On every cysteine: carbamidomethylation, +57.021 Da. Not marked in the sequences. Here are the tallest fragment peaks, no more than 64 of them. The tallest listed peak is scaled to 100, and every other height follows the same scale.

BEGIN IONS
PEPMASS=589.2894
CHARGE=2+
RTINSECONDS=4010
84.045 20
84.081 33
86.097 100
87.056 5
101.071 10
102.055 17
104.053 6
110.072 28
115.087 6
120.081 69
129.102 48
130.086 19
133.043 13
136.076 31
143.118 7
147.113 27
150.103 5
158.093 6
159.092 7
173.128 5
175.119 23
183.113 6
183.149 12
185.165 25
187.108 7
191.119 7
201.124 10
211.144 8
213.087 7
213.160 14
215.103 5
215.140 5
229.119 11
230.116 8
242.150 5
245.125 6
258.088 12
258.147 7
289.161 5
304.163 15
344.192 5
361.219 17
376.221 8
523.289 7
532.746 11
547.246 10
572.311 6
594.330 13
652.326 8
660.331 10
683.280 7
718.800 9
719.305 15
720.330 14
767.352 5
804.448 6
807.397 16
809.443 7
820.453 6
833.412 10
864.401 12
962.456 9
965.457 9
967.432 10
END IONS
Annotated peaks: 175.119 [y1 +R], 304.163 [y2 +T(+27.99)], 547.246 [y5 +AGD], 660.331 [y6 +L], 807.397 [y7 +F], 967.432 [y8 +C], 532.746 [y9(2+) +P], 211.144 [b2 +IP], 158.093 [y1-NH3], 183.149 [a2], 242.150 [int(LAG)], 86.097 [Imm-L/I], 120.081 [Imm-F], 133.043 [Imm-C(cam)]
Matches:
#1 IPCFLAGDT(+27.99)R - fairly confident, 90%
PTMs: formylation on T9 | Formula: C51H80N14O16S | Mass error: +3.8 ppm | Cleavages seen: 7 of 9 | Neutral mass: 1176.564 Da

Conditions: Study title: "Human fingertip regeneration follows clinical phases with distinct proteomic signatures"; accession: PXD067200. Taxonomy: Homo sapiens. Conditions of this sample: material: wound fluid; clinical group: fingertip amputation wound; treatment: silicone finger cap. The proteins underwent trypsin digestion. The instrument in this experiment was Q Exactive HF.